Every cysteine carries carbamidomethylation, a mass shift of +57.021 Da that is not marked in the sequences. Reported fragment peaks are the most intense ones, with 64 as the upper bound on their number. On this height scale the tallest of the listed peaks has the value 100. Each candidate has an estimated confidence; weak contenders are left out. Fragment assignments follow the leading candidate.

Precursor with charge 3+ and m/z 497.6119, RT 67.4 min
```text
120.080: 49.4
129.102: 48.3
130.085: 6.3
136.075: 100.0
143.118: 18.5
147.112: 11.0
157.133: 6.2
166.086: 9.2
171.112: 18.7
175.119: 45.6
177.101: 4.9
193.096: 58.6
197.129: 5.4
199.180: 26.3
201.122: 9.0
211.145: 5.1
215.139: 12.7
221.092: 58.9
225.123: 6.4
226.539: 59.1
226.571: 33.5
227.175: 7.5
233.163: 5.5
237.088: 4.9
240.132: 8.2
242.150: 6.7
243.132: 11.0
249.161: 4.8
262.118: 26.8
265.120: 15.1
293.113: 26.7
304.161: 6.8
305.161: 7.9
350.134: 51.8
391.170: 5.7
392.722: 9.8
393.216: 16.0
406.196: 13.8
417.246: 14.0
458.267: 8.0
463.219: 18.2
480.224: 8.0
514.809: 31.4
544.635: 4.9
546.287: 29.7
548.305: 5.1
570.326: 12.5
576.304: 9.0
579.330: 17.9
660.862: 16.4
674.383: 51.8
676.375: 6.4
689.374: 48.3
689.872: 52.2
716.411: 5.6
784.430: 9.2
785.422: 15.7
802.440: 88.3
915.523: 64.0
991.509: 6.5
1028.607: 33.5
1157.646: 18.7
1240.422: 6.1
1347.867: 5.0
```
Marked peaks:
ion	m/z
y1 +R	175.119
y2 +E	304.161
y3 +L	417.246
y4 +E	546.287
y5 +K	674.383
y6 +Q	802.440
y7 +I	915.523
y7(2+)	458.267
y8 +L	1028.607
y8(2+)	514.809
y9 +E	1157.646
y9(2+)	579.330
y10(2+) +Y	660.862
b2 +LG	171.112
b4 +YE	463.219
b5 +L	576.304
y6-18	784.430
y6-17	785.422
y6-18(2+)	392.722
y6-17(2+)	393.216
y9-18(2+)	570.326
a2	143.118
a5	548.305
int(GY-28)	193.096
int(LI-28)	199.180
int(EL-28)	215.139
int(GY)	221.092
int(EL-18)	225.123
int(LI)	227.175
int(IQ)	242.150
int(EL)	243.132
int(YE-28)	265.120
int(YE)	293.113
int(GYE)	350.134
int(YEL)	406.196
imm(Y)	136.075
Possible sequences:
  LGYELIQKELER (near certain, 99%)
Molecular formula: C67H111N17O21
Monoisotopic mass: 1489.8140 Da
Error: -0.1 ppm
Intensity explained: 68%
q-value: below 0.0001
Protein: Iron-only hydrogenase maturation protein HydG (Ferpe_0289, H9UA87)
Location: 435-446

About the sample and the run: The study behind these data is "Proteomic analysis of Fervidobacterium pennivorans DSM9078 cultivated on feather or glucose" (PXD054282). The sample analysed here came from Fervidobacterium pennivorans DSM 9078. Proteins were digested with trypsin. Recorded on Orbitrap Exploris 480.